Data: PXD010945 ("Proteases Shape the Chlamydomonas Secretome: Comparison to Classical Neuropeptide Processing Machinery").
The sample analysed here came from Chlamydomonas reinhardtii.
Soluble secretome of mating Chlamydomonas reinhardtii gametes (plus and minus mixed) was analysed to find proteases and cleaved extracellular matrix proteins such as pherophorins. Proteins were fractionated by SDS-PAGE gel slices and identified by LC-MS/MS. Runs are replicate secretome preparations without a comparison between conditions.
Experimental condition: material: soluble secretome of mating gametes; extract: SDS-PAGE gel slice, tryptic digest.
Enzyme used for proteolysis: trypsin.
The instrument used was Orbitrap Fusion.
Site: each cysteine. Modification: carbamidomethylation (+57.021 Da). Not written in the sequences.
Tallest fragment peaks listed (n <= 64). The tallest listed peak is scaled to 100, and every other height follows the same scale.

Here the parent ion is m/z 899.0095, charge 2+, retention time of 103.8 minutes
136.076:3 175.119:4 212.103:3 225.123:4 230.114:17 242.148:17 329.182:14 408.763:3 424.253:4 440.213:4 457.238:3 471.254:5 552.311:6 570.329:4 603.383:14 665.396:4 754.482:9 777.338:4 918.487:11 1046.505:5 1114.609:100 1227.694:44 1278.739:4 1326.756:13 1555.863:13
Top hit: IQTQVLPVAEDTITIR (prob. 90%)
Precursor error: +0.0 ppm | Intensity explained: 88% | Protein's organism: Chlamydomonas reinhardtii
Marked peaks:
136.076 3 n/a
175.119 4 y1
212.103 3 internal-QT-H2O
225.123 4 b2-NH3
230.114 17 internal-QT
242.148 17 b2
329.182 14 internal-TQV
408.763 3 n/a
424.253 4 n/a
440.213 4 n/a
457.238 3 internal-QTQV
471.254 5 b4
552.311 6 b5-H2O
570.329 4 b5
603.383 14 y5
665.396 4 b6-H2O
754.482 9 n/a
777.338 4 n/a
918.487 11 y8
1046.505 5 n/a
1114.609 100 y10
1227.694 44 y11
1278.739 4 n/a
1326.756 13 y12
1555.863 13 y14